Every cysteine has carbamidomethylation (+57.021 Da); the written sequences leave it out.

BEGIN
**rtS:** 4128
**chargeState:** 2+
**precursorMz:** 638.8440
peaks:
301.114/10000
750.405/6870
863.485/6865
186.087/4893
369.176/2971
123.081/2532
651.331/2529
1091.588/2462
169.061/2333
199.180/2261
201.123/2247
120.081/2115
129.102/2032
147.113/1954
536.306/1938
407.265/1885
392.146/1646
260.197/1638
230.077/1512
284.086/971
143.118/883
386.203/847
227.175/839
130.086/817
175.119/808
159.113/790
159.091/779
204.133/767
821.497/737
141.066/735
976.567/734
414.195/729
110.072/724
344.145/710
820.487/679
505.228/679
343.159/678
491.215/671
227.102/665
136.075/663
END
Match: ANDLLVDEFLK
Posterior probability: 99%
PTMs: none
Molecular formula: C58H93N13O19
Mass error: +1.9 ppm
Intensity explained: 79%
Backbone bonds with an ion: 9 of 10
From protein: Mitogen-activated protein kinase kinase kinase 5 (MAP3K5, Q99683)
Taxon: Homo sapiens
Stretches of unproven order: A1-N2
Peak annotations:
120.08	imm F
129.10	y1-H2O
130.09	y1-NH3
147.11	y1
169.06	b2-NH3
186.09	b2
199.18	LL-CO internal
227.18	LL internal
230.08	ND internal
260.20	y2
284.09	b3-NH3
301.11	b3
343.16	NDL internal
344.15	VDE internal
386.20	a4
392.15	DEF internal
407.27	y3
414.20	b4
491.22	VDEF internal
505.23	DEFL internal
536.31	y4
651.33	y5
750.41	y6
863.49	y7
976.57	y8
1091.59	y9

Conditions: Organism(s): Homo sapiens. Affinity or immunoprecipitation of ASK complexes from cell lysates, tryptic digestion, stable isotope-labelled peptide standards; size exclusion fractionation; LC-MS/MS on Q Exactive Plus with discovery and parallel reaction monitoring acquisition. Sample conditions: tag: HA. Fragmented by HCD.